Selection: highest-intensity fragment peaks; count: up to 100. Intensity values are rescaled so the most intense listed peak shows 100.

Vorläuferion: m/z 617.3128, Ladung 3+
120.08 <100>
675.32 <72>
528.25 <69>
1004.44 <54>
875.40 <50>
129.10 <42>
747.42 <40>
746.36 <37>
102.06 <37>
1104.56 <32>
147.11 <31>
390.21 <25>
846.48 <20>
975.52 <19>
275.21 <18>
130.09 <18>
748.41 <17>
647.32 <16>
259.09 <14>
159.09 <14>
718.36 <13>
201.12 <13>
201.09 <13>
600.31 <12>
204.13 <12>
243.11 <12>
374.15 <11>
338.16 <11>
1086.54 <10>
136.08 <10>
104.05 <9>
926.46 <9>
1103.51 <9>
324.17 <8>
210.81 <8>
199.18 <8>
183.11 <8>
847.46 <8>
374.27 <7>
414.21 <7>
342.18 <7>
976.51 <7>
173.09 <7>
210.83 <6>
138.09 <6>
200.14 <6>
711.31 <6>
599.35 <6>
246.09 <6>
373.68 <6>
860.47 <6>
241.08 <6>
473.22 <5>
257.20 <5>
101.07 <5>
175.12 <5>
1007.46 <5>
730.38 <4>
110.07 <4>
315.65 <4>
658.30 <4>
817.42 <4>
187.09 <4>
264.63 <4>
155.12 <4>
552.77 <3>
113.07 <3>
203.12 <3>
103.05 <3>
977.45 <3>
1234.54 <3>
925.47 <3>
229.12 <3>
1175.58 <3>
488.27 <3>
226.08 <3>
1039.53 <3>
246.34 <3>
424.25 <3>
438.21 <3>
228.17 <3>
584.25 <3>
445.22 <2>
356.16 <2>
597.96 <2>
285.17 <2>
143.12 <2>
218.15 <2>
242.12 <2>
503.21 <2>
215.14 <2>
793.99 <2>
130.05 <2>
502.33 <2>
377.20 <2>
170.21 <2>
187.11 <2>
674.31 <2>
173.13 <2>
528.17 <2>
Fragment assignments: 147.11 (y1), 275.21 (y2), 374.27 (y3), 502.33 (y4), 747.42 (y6), 846.48 (y7), 975.52 (y8), 488.27 (y8^2+), 1104.56 (y9), 285.17 (b2), 414.21 (b3), 528.25 (b4), 264.63 (b4^2+), 675.32 (b5), 338.16 (b5^2+), 746.36 (b6), 373.68 (b6^2+), 875.40 (b7), 438.21 (b7^2+), 1004.44 (b8), 1103.51 (b9), 1234.54 (b10), 129.10 (y1-H2O), 130.09 (y1-NH3), 257.20 (y2-H2O), 599.35 (y5-NH3), 730.38 (y6-NH3), 658.30 (b5-NH3), 647.32 (a5), 718.36 (a6), 925.47 (p^2+), 173.09 (internal AE-CO), 201.09 (internal AE), 201.12 (internal EV-CO), 228.17 (internal VK), 229.12 (internal EV), 241.08 (internal EE-H2O), 243.11 (internal NQ), 246.09 (internal MN), 259.09 (internal EE), 342.18 (internal NQV), 374.15 (internal MNQ), 473.22 (internal VMNQ), 101.07 (immonium Q), 102.06 (immonium E), 104.05 (immonium M), 120.08 (immonium F)
Call: RQENFAEEVMNQVKK 0.99
Modifications: none; Chemical formula: C78H128N24O26S; Calculated monoisotopic mass: 1848.9152 Da; Precursor error: +0.7 ppm; Backbone bonds with an ion: 13 of 14; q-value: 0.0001; From protein: Elongation factor Ts (tsf, P80700); Species: Bacillus subtilis; Order not shown by the fragments: R1-Q2

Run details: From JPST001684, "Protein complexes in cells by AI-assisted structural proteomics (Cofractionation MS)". Species of origin: Bacillus subtilis subsp. subtilis str. 168. Experimental condition: strain: 168. Cleaved with trypsin. The instrument was Q Exactive.